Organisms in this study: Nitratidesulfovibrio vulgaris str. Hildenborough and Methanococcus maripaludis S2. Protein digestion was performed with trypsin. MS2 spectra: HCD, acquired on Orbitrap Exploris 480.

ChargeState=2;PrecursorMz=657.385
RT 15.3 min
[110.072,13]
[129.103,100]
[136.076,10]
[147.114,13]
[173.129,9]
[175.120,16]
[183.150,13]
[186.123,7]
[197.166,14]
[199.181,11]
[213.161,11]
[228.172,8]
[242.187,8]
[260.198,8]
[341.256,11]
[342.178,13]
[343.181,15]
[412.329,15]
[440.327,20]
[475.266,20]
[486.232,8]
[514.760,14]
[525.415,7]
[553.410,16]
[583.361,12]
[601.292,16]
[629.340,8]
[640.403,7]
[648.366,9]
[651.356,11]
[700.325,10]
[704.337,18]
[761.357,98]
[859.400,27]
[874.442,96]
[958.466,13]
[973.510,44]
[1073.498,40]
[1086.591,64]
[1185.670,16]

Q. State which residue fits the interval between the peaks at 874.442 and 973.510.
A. A residue mass of 99.068, that of valine (V), matches the observed gap of 99.068.

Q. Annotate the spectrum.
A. 175.120 = y1+ +R, 475.266 = y5+, 704.337 = y8+ +GGD, 761.357 = y9+ +G, 874.442 = y10+ +I, 973.510 = y11+ +V, 1086.591 = y12+ +L, 1185.670 = y13+ +V, 228.172 = b2+ +KV, 341.256 = b3+ +L, 440.327 = b4+ +V, 553.410 = b5+ +I, 412.329 = a4+, 525.415 = a5+, 213.161 = VL internal

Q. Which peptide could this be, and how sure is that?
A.
1. KVLVIGGGDGGSVR [99%]

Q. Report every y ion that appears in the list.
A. y1, y5, y8, y9, y10, y11, y12 and y13.

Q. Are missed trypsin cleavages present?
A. The count is 1, after K1.

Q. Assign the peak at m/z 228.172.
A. m/z 228.172 is due to b2+, that is, the first 2 residues (KV), charge 1+.